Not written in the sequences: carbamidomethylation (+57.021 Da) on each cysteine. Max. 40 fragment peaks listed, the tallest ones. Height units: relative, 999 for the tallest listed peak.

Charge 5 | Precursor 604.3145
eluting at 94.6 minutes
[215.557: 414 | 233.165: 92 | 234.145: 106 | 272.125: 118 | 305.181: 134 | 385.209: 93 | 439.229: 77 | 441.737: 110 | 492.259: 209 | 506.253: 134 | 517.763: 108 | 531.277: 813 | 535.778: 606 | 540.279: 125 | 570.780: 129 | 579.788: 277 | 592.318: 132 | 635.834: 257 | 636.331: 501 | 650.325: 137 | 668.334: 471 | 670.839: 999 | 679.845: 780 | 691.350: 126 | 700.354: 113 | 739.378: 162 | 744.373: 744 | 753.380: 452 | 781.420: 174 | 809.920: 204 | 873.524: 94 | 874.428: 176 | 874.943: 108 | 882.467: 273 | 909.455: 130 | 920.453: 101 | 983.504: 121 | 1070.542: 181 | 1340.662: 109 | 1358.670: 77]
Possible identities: no reliable match

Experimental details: Enzyme: trypsin. Measured on Q Exactive HF-X (HCD).